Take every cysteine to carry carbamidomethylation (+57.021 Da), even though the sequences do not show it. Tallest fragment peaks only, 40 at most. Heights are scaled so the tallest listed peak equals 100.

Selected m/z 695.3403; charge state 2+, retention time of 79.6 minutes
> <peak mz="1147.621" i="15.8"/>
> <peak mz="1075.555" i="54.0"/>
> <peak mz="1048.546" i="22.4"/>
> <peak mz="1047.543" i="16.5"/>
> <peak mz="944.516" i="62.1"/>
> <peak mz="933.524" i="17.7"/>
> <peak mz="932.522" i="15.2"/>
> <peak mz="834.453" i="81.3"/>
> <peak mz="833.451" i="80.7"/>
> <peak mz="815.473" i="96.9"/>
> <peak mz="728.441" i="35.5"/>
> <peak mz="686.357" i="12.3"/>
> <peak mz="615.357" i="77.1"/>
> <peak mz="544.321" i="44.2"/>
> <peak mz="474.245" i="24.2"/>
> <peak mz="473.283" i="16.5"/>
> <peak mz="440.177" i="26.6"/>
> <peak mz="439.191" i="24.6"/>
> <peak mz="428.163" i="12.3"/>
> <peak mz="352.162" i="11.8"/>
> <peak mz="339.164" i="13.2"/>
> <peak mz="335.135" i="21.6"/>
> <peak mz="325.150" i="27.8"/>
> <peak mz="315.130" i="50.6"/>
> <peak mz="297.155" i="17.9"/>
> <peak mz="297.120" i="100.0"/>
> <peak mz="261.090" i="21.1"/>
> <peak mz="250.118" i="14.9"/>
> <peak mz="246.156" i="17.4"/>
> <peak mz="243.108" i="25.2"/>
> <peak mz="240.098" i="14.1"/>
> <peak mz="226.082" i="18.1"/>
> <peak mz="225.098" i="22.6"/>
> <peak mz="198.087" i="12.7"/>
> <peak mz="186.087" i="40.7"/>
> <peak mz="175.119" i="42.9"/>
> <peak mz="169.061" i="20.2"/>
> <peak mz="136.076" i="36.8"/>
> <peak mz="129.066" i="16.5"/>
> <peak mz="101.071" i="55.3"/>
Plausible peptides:
1) EGQMESLAANIAR (confidence 90%)
Chemical formula: C56H96N18O21S
Theoretical neutral mass: 1388.6718 Da
Precursor error: -4.1 ppm
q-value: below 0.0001
Protein: AAA+ ATPase domain-containing protein (CHLRE_16g685450v5, A0A2K3CUR8)
Position in protein: 743-755
Taxon: Chlamydomonas reinhardtii
Observed mass: 1388.666 Da
Ions assigned:
imm. Q: 101.071
b2-H2O: 169.061
y1: 175.119
internal GQ: 186.087
y2: 246.156
internal ME: 261.090
b3-H2O: 297.120
b3: 315.130
b4-H2O: 428.163
y4: 473.283
y5: 544.321
y6: 615.357
y7: 728.441
y8: 815.473
y9: 944.516
y10: 1075.555

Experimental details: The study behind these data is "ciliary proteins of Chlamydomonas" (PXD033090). The sample analysed here came from Chlamydomonas reinhardtii. enzyme=trypsin. The spectra come from Q Exactive HF, and fragmentation was by HCD.